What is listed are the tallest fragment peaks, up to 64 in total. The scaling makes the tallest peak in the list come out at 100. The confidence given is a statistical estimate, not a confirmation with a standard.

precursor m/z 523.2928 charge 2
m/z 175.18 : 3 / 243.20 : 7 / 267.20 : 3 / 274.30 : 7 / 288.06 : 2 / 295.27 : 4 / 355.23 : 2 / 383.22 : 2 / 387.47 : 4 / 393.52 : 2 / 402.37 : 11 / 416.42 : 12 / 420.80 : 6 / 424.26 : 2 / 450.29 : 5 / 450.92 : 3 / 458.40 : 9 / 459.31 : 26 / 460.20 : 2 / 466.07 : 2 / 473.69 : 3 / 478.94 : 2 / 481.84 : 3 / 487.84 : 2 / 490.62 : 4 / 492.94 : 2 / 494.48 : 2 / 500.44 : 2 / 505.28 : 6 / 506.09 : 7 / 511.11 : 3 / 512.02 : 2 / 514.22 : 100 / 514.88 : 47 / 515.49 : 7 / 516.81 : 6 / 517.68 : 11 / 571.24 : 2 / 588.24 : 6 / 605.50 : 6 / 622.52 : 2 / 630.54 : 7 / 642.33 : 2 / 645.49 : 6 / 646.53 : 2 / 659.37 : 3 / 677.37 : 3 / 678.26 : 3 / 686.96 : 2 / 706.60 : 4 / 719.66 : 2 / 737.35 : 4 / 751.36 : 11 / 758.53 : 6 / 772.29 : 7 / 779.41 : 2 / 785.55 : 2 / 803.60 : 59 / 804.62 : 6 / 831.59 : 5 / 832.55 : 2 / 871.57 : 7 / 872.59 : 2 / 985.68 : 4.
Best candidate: AGNPTFALVR (prob. 0.99)
Chemical formula: C47H76N14O13
Error: -0.6 ppm
Intensity explained: 53%
Backbone bonds with an ion: 9 of 9
Observed mass: 1044.571 Da
Order taken from the database: none
Labelled peaks: {"y1": 175.18, "b3": 243.20, "y2": 274.30, "y3": 387.47, "y7++": 402.37, "b5-NH3": 424.26, "y4": 458.40, "y8++": 459.31, "y9++": 487.84, "p-H2O++": 514.22, "y5": 605.50, "b7-NH3": 642.33, "b7": 659.37, "y6": 706.60, "y7-H2O": 785.55, "y7": 803.60, "y7 isotope": 804.62, "b9": 871.57, "b9 isotope": 872.59}

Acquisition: Experimental condition: organism: Glycine max. The proteins had been digested by trypsin. Spectra were acquired on LTQ Orbitrap. Low-resolution MS/MS; allow 0.5 m/z on fragment masses.